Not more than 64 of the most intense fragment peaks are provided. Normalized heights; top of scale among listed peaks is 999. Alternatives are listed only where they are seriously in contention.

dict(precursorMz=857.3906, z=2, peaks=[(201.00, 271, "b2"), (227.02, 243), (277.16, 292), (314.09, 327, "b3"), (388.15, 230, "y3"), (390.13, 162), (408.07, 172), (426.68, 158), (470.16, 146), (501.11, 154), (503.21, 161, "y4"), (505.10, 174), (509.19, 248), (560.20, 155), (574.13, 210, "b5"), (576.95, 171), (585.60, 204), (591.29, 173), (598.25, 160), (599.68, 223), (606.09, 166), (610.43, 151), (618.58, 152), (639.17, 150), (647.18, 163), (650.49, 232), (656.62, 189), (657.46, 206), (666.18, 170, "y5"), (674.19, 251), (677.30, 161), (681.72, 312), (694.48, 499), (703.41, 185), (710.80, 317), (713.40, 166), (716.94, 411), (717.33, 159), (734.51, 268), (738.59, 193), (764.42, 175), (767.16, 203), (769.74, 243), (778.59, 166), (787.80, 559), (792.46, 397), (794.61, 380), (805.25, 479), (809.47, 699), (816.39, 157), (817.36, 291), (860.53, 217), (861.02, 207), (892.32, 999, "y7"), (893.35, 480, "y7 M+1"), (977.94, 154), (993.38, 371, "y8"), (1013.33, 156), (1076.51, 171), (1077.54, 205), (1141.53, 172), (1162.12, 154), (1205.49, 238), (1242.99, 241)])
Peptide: EAIMEM[Oxidation]TPEYDLQK (70%); or EAIM[Oxidation]EMTPEYDLQK (30%)
These differ only in where the modification sits.
From protein: FeMo cofactor biosynthesis protein NifB (Tery_4133, Q10X83) | Organism: Trichodesmium erythraeum | Precursor neutral mass: 1712.767 Da

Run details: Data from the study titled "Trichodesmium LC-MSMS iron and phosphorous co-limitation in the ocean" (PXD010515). The sample was sourced from Trichodesmium erythraeum IMS101. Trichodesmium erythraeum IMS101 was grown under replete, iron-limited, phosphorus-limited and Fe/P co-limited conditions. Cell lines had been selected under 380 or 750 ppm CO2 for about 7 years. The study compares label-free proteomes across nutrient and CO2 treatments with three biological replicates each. Sample details: strain: IMS101. The proteins had been digested by trypsin. Tandem mass spectra were obtained on Orbitrap Fusion. Fragment m/z values are accurate only to about 0.5.